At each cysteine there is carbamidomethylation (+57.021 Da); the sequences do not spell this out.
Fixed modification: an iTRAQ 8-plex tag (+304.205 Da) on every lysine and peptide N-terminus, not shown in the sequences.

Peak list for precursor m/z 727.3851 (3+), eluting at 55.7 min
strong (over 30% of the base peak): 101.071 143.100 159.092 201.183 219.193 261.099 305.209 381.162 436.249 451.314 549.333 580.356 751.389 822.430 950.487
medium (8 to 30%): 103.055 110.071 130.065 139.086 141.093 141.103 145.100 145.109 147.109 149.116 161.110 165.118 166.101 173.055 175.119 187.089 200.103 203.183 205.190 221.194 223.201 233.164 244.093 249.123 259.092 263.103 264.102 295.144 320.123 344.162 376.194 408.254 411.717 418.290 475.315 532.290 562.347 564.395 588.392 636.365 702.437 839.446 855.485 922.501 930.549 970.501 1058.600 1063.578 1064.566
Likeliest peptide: MLSDAQLFDGAFEK, confident
Elemental formula: C84[13C]14H154N22[15N]2O29S; Monoisotopic mass: 2179.1445 Da; Share of listed intensity explained: 44%; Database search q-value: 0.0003; Species: Ctenopharyngodon idella; Residues whose order the peaks leave open: G10-F12
Assigned peaks:
101.071,imm Q
244.093,internal DGA
305.209,tag ion
320.123,internal FDG
408.254,a1
436.249,b1
451.314,y1
549.333,b2
562.347,y2-H2O
580.356,y2
636.365,b3
751.389,b4
822.430,b5
855.485,y5
950.487,b6
970.501,y6
1063.578,b7

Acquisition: Cleavage enzyme: trypsin. The peptides were measured on Q Exactive.